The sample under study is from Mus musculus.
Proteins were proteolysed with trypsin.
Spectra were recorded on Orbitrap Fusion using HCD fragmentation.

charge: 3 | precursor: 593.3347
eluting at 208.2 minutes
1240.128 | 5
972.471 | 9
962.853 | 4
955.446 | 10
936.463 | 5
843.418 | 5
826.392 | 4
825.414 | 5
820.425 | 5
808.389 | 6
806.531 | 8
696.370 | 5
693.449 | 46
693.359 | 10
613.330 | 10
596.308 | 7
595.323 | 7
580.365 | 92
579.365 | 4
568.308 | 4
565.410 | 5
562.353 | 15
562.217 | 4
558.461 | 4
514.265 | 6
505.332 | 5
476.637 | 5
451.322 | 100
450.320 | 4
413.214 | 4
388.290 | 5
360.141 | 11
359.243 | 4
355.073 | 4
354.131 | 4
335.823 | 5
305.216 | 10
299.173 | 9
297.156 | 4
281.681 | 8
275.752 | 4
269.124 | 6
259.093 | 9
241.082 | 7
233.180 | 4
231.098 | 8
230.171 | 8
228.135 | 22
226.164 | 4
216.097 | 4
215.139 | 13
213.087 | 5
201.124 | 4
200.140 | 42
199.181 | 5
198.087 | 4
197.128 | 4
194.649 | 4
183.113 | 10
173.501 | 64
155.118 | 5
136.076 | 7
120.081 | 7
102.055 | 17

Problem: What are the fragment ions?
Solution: 451.322 y1; 226.164 y1 2+; 580.365 y2; 693.449 y3; 806.531 y4; 228.135 b2; 299.173 b3; 413.214 b4; 514.265 b5; 613.330 b6; 843.418 b8; 972.471 b9; 562.353 y2-H2O; 281.681 y2-H2O 2+; 595.323 b6-H2O; 596.308 b6-NH3; 696.370 b7-H2O; 825.414 b8-H2O; 826.392 b8-NH3; 955.446 b9-NH3; 200.140 a2; 183.113 int TV-H2O; 198.087 int NT-H2O; 201.124 int TV; 213.087 int TE-H2O; 216.097 int NT; 231.098 int TE; 241.082 int EE-H2O; 259.093 int EE; 360.141 int TEE; 102.055 imm E; 305.216 tag ion

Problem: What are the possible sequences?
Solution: NLANTVTEEILEK(tmtpro)
Match probability: 99%

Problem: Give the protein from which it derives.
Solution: Heterogeneous nuclear ribonucleoprotein Q (Syncrip, Q7TMK9), residues 344 to 356.

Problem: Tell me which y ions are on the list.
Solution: y1, y2, y3 and y4.